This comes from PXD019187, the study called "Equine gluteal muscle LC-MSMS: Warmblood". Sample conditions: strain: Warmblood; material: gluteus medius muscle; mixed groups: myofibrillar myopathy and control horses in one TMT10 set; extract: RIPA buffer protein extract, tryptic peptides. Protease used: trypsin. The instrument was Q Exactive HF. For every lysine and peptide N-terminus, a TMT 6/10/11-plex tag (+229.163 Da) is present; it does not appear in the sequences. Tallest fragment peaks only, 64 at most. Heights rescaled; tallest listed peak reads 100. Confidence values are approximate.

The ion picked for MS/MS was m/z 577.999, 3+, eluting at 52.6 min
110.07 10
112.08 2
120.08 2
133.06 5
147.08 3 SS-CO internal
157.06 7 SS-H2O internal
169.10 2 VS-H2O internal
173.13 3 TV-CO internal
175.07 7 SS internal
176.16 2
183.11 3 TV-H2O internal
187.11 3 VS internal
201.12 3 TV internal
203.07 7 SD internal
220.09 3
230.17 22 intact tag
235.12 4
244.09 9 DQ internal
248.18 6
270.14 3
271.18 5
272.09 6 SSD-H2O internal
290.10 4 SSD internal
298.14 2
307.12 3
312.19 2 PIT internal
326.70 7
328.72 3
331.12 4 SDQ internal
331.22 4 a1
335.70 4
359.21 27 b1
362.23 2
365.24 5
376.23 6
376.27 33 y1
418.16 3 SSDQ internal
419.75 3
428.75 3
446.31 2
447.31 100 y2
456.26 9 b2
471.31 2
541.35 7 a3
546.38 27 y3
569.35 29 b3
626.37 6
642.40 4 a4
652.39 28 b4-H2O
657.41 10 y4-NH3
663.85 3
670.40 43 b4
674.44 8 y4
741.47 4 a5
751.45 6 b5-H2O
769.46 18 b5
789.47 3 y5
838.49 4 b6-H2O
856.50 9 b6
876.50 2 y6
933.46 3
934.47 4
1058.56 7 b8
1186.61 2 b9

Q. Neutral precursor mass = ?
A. 1730.975 Da, found by subtracting 1.00728 from the m/z and multiplying the difference by 3.

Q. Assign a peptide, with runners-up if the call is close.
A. EPITVSSDQVAK (99%)

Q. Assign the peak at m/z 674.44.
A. The ion y4 gives the peak at m/z 674.44; it corresponds to the last 4 residues (QVAK), charge 1+.

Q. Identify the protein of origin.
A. Carbonic anhydrase 3 (CA3, P07450), residues 213 to 224 (not unique: other genes encoding it, 1).

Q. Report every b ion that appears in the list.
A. b1, b2, b3, b4, b5, b6, b8 and b9.